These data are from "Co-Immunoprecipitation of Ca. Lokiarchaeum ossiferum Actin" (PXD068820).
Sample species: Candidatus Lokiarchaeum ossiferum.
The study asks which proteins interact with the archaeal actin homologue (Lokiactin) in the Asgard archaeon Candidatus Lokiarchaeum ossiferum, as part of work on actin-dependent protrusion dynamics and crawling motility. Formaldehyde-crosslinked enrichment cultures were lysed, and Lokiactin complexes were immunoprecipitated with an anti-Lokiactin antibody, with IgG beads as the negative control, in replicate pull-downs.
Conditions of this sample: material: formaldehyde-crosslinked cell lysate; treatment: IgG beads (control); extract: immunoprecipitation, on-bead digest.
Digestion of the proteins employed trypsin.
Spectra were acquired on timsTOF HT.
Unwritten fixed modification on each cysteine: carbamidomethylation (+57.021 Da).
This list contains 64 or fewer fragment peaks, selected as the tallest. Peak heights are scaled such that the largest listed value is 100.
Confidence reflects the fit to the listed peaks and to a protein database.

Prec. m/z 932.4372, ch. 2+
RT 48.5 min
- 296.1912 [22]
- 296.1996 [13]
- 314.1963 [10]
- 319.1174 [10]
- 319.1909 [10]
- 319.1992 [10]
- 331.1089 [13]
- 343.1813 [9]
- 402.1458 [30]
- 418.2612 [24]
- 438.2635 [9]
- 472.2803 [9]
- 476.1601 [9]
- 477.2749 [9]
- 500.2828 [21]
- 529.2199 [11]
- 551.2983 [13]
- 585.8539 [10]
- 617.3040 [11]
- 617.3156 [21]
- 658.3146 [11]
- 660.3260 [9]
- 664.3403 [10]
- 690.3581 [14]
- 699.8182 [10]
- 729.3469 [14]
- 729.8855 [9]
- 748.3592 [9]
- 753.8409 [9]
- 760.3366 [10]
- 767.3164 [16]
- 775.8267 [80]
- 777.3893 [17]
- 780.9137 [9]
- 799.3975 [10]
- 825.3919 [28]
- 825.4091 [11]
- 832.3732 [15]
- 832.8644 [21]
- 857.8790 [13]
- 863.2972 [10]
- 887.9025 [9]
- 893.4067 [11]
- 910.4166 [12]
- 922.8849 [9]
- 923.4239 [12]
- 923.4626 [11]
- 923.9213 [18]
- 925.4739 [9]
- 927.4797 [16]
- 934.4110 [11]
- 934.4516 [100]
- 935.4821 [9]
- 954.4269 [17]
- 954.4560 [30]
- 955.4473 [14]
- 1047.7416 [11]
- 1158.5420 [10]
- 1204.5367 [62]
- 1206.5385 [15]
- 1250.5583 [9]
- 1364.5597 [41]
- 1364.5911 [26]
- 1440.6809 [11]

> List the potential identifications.
ISIWCSYEYEDVATK
Probability: 99%

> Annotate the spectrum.
y3 (319.1992); y4 (418.2612); y7 (825.3919); y8 (954.4560); y10 (1204.5367); y11 (1364.5597); y12^2 (775.8267); y13^2 (832.3732); b4 (500.2828); b5 (660.3260); b7 (910.4166); y12-NH3^2 (767.3164); b3-H2O (296.1996); b6-H2O (729.3469); p-H2O^2 (923.4239); p-NH3^2 (923.9213)